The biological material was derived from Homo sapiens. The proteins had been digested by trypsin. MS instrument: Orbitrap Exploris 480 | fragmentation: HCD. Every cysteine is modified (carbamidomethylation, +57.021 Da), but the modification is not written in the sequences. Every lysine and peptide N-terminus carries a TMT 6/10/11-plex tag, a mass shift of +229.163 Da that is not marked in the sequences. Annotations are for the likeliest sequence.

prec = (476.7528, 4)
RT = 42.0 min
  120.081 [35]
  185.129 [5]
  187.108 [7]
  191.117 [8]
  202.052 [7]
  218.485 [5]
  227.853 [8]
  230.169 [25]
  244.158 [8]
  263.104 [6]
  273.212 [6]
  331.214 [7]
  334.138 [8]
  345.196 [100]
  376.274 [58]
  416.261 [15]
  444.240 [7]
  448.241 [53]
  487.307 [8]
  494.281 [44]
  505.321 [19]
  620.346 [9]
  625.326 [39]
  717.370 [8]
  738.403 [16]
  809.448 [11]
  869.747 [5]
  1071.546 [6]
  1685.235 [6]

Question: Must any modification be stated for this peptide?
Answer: Modifications to report: none.

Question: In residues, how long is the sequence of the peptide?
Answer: It contains 12 residues.

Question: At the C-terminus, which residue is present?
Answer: Residue: lysine (K).

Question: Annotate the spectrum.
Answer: 376.274 y1, 505.321 y2, 620.346 y3, 331.214 b1, 494.281 b2, 625.326 b3, 738.403 b4, 809.448 b5, 1071.546 b7, 487.307 y2-H2O, 244.158 y2-H2O^2+, 717.370 y4-NH3, 185.129 int LA, 263.104 int FD, 334.138 int AFD, 120.081 F immonium, 230.169 tag ion

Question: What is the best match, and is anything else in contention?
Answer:
* TYMLAFDVNDEK (almost certain)

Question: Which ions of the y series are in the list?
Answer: y1, y2 and y3.

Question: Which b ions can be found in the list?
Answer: b1, b2, b3, b4, b5 and b7.